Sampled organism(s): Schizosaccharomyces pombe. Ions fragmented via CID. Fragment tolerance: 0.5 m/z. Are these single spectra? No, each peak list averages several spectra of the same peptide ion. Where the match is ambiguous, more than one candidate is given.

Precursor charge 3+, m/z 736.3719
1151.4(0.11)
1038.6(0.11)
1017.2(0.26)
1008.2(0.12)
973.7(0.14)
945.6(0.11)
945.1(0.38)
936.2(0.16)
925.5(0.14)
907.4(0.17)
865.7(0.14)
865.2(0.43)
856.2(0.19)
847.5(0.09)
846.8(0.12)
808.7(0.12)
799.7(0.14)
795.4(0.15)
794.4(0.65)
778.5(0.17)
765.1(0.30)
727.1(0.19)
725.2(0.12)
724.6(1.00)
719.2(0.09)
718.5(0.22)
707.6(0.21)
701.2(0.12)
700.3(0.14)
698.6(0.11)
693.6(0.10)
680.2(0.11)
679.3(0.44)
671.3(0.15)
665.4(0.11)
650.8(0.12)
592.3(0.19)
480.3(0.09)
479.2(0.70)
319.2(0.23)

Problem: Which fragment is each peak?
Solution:
319.2 y_3
479.2 y_4
480.3 y_4 13C
592.3 y_5
650.8 b_11^2 or y_17^3
665.4 b_6-H2O
679.3 y_6
680.2 y_6 13C
693.6 y_18^3
698.6 b_12-H2O^2
707.6 b_12^2
765.1 b_13^2
778.5 b_7-H2O
794.4 y_7
795.4 y_7 13C
808.7 b_14^2
856.2 b_15-H2O^2
865.2 b_15^2
907.4 y_8
925.5 b_8-H2O
936.2 b_16-H2O^2
945.1 b_16^2
973.7 b_17^2
1008.2 b_18-H2O^2
1017.2 b_18^2
1038.6 b_9-H2O
1151.4 y_10

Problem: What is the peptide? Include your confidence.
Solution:
1. EQKPSIIFIDEIDSLC[+57.0215]GSR (confident)

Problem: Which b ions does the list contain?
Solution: b12, b13, b14, b15, b16, b17 and b18.

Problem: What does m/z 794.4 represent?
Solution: m/z: 794.4 | Ion: y_7 | Description: the last 7 residues (DSLCGSR), charge 1+